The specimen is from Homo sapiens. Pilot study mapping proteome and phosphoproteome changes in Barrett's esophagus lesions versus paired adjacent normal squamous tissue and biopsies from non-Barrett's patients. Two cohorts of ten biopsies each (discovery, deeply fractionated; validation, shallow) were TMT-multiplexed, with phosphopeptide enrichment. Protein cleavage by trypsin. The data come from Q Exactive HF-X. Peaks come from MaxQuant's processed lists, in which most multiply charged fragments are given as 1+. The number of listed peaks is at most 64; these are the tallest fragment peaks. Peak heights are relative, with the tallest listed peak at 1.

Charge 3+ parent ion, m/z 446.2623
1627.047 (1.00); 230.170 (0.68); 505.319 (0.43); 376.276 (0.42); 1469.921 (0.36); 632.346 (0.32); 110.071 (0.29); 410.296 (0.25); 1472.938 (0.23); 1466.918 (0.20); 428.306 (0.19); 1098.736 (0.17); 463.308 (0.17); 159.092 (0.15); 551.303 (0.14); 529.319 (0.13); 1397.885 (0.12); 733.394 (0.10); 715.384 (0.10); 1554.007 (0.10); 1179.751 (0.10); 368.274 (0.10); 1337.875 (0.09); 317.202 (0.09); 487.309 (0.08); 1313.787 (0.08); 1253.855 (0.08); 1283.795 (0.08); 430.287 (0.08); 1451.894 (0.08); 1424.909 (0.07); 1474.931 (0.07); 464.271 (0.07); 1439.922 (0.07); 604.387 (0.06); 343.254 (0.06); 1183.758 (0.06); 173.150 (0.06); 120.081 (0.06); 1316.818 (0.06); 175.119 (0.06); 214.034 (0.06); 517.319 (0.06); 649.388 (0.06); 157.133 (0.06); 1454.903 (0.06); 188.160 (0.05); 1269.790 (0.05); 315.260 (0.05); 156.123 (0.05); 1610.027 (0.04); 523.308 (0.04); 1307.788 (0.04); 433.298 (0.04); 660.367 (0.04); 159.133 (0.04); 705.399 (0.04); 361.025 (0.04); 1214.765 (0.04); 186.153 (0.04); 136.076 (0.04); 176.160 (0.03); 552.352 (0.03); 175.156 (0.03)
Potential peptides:
1) (+229.16)-SLSDTVEK(+229.16): near certain, 99%
Mods: a TMT 6/10/11-plex tag on the N-terminus and a TMT 6/10/11-plex tag on K8 | Monoisotopic mass: 1335.7651 Da | Share of listed intensity explained: 30% | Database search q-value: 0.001 | Protein's organism: Homo sapiens | Precursor neutral mass: 1335.765 Da | Order taken from the database: none
Annotated peaks:
y1 376.28
y2 505.32
y3 604.39
b1 317.20
b2 430.29
b3 517.32
b4 632.35
b5 733.39
y2-H2O 487.31
b5-H2O 715.38
a5 705.40
tag ion 230.17